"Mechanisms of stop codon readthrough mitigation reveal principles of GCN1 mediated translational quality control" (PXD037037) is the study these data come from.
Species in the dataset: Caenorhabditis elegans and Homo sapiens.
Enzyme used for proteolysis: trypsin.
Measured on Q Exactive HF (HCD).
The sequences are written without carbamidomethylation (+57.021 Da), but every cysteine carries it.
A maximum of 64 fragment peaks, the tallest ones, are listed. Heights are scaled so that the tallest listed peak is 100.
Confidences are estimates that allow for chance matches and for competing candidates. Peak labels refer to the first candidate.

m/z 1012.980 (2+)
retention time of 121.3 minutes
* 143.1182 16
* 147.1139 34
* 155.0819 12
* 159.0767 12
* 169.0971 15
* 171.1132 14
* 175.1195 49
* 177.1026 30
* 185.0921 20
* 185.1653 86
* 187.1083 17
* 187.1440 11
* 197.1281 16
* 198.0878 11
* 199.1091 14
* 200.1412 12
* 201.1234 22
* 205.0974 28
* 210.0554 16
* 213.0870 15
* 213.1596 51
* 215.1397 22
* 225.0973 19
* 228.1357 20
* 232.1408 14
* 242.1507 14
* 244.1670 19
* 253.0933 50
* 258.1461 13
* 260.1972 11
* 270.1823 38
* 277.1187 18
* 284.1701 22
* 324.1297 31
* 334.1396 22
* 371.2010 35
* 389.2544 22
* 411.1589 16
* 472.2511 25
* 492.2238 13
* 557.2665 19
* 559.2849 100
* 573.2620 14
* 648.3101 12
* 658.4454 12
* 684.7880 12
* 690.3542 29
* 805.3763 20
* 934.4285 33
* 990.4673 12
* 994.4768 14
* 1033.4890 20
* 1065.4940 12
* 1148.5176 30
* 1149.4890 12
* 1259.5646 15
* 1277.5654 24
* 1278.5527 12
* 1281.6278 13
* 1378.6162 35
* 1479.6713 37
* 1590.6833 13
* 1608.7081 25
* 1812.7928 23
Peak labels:
ion	m/z
int. IG-CO	143.1182
y1	147.1139
int. IG	171.1132
int. GF-CO	177.1026
a2	185.1653
int. GF	205.0974
b2	213.1596
int. SH	225.0973
b3	270.1823
int. FE	277.1187
y2	284.1701
int. GFE	334.1396
y3	371.2010
y4	472.2511
y6	690.3542
y7	805.3763
y8	934.4285
y9	1033.4890
y10	1148.5176
y11-H2O	1259.5646
y11	1277.5654
y12	1378.6162
y13	1479.6713
y14-H2O	1590.6833
y14	1608.7081
y16	1812.7928
First choice: VIGFETTEDVEDFATSHK
ID confidence: 0.99
Modified residues: none | Molecular formula: C89H133N21O33 | Explained intensity: 50% | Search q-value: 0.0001 | Protein match: Peptidase S1 domain-containing protein (try-14, Q9GPA1) | Protein positions: 151-168 | Neutral mass: 2023.945 Da